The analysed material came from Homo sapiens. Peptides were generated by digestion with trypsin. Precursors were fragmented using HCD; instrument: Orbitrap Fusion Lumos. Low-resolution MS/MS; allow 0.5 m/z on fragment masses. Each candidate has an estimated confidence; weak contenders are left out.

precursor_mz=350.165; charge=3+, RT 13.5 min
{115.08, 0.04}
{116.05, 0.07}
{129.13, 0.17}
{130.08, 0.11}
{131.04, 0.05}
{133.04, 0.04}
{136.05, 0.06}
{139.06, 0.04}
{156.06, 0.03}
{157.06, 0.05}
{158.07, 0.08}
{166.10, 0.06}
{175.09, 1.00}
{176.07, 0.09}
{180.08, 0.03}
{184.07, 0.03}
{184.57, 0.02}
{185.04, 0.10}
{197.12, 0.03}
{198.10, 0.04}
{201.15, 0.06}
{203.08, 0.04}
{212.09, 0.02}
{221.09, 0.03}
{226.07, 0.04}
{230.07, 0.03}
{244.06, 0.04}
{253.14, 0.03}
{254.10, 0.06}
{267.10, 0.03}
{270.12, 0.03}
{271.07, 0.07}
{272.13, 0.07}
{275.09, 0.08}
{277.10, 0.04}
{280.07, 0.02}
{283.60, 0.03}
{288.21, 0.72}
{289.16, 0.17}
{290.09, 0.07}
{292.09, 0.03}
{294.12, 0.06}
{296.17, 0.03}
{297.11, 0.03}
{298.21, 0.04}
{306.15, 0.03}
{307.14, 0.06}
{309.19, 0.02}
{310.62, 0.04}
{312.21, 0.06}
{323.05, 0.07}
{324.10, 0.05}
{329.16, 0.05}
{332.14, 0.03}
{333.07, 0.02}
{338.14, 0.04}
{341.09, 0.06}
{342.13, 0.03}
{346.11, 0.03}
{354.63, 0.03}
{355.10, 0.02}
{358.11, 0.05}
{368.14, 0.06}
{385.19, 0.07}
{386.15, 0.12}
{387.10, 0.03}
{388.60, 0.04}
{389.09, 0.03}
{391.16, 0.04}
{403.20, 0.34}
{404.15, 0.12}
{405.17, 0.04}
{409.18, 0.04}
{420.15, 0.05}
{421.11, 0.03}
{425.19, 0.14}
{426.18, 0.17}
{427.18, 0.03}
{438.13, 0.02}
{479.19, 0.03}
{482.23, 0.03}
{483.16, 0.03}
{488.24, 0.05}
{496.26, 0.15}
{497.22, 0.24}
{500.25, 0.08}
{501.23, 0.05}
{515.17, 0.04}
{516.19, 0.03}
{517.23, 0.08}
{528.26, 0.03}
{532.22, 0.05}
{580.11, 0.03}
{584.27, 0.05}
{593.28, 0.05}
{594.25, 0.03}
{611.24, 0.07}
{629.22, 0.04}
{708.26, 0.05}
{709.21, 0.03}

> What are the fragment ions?
y1 +R 175.09
y2 +I 288.21
y4 +ND 517.23
b4 532.22
b3-NH3 or y3-NH3 386.15
y3 or b3 403.20

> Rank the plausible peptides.
- KC(cam)NENDIR (0.99)

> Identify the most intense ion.
The signal at m/z 175.09 corresponds to y1, namely the last residue (R), charge 1+.